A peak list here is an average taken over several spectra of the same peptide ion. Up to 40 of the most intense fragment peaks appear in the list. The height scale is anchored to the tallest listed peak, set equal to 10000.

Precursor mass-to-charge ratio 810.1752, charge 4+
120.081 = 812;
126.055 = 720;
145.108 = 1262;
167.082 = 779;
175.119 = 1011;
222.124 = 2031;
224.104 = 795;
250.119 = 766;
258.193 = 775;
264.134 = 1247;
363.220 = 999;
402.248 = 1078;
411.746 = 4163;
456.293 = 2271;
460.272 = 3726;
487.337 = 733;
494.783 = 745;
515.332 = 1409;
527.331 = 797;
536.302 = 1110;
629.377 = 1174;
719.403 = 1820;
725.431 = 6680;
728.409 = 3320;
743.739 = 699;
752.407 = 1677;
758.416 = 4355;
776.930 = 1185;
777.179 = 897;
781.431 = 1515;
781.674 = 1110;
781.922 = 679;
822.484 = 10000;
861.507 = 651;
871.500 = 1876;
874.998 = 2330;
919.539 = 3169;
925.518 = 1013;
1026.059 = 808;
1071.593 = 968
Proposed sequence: [iTRAQ4plex]-LSGINEIPRPFSPPVTSNTS[Phospho]PPPTAPLAR
Posterior probability: 0.95
Calculated mass: 3236.6717 Da
Explained intensity: 79%
Protein: F-BAR domain only protein 2 (Fcho2, Q3UQN2)
Residues: 476-504
Taxon: Mus musculus
Order not shown by the fragments: S2-G3, P8-S12, P14-V15, S17-N18, T19-S20, P23-T24, P26-A28
Ions assigned: 175.119 y1; 456.293 y4; 527.331 y5; 725.431 y7; 363.220 y7 2+; 822.484 y8; 411.746 y8 2+; 919.539 y9; 460.272 y9 2+; 258.193 b1; 402.248 b3; 515.332 b4; 629.377 b5; 758.416 b6; 871.500 b7; 728.409 b12 2+; 776.930 b13 2+; 874.998 b15 2+; 925.518 b16 2+; 1026.059 b18 2+; 494.783 y10-H3PO4 2+; 719.403 b12-H2O 2+; 487.337 a4; 120.081 immonium F; 145.108 tag ion

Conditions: Species of origin: Mus musculus. Fragmentation method: HCD.